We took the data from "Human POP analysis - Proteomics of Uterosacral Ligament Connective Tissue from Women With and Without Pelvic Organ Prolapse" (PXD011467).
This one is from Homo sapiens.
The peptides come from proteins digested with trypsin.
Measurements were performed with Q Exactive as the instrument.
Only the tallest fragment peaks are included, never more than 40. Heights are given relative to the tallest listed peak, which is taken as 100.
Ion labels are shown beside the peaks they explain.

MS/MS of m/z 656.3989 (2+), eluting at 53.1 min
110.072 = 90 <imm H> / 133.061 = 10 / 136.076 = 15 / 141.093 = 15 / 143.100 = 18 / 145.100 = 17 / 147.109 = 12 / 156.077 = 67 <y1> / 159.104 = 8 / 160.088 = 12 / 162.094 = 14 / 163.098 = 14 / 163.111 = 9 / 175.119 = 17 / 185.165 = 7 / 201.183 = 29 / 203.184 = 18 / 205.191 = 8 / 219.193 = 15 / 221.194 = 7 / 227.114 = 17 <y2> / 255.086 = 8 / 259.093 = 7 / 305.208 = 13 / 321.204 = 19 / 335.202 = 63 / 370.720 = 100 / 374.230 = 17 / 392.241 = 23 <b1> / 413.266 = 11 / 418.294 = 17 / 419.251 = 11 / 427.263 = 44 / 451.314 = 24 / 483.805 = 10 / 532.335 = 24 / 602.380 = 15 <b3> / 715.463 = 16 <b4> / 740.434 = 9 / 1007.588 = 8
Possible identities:
1. (+304.21)-SPILLGSLAH (0.99)
Modifications: an iTRAQ 8-plex tag on the N-terminus
Matched intensity: 26%
Bonds covered: 5 of 9
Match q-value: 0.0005
Source protein: 3-hydroxyisobutyrate dehydrogenase, mitochondrial (HIBADH, P31937)
Measured neutral mass: 1310.783 Da